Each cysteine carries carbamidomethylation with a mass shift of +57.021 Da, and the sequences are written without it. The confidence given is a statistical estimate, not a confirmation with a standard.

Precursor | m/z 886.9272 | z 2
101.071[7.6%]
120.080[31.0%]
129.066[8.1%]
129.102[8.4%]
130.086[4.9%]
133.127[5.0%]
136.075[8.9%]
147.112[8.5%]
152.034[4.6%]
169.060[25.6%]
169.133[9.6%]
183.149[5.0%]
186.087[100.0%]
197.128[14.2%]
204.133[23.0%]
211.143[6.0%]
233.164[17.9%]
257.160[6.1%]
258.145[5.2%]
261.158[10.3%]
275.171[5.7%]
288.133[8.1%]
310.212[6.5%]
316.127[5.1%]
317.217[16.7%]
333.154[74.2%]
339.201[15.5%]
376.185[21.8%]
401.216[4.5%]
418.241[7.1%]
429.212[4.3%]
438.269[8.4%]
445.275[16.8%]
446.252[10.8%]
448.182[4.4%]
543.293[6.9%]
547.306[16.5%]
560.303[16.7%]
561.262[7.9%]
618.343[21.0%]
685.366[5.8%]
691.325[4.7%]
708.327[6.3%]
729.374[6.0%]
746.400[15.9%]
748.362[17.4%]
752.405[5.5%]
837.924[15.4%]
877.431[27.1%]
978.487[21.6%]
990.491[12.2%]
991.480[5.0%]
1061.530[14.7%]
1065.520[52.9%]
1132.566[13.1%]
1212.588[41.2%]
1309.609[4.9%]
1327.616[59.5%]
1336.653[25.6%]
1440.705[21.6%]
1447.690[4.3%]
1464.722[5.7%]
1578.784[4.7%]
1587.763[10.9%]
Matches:
1. GQFLDFSTMQATELGK: 0.99
PTMs: none; Monoisotopic mass: 1771.8451 Da; Share of listed intensity explained: 59%; Cleavages seen: 11 of 15; Taxon: Homo sapiens; Measured neutral mass: 1771.840 Da
Fragment annotation:
101.071[7.6%] = imm. Q
120.080[31.0%] = imm. F
129.066[8.1%] = ?
129.102[8.4%] = y1-H2O
130.086[4.9%] = y1-NH3
133.127[5.0%] = ?
136.075[8.9%] = ?
147.112[8.5%] = y1
152.034[4.6%] = ?
169.060[25.6%] = b2-NH3
169.133[9.6%] = ?
183.149[5.0%] = ?
186.087[100.0%] = b2
197.128[14.2%] = ?
204.133[23.0%] = y2
211.143[6.0%] = ?
233.164[17.9%] = internal-FL-CO
257.160[6.1%] = ?
258.145[5.2%] = ?
261.158[10.3%] = internal-FL
275.171[5.7%] = ?
288.133[8.1%] = ?
310.212[6.5%] = ?
316.127[5.1%] = b3-NH3
317.217[16.7%] = y3
333.154[74.2%] = b3
339.201[15.5%] = ?
376.185[21.8%] = internal-FLD
401.216[4.5%] = ?
418.241[7.1%] = ?
429.212[4.3%] = b4-NH3
438.269[8.4%] = ?
445.275[16.8%] = ?
446.252[10.8%] = ?
448.182[4.4%] = internal-STMQ
543.293[6.9%] = ?
547.306[16.5%] = y5
560.303[16.7%] = ?
561.262[7.9%] = b5
618.343[21.0%] = y6
685.366[5.8%] = ?
691.325[4.7%] = ?
708.327[6.3%] = b6
729.374[6.0%] = y7-NH3
746.400[15.9%] = y7
748.362[17.4%] = ?
752.405[5.5%] = ?
837.924[15.4%] = ?
877.431[27.1%] = ?
978.487[21.6%] = y9
990.491[12.2%] = ?
991.480[5.0%] = ?
1061.530[14.7%] = ?
1065.520[52.9%] = y10
1132.566[13.1%] = ?
1212.588[41.2%] = y11
1309.609[4.9%] = ?
1327.616[59.5%] = ?
1336.653[25.6%] = ?
1440.705[21.6%] = y13
1447.690[4.3%] = ?
1464.722[5.7%] = ?
1578.784[4.7%] = ?
1587.763[10.9%] = y14

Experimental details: In terms of species, the sample is from Homo sapiens. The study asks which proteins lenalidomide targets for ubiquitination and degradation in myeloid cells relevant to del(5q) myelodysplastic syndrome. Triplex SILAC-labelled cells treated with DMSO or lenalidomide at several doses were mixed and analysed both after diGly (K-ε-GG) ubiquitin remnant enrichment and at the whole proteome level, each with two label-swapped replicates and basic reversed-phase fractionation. The protease used was trypsin. Ion dissociation was performed by HCD.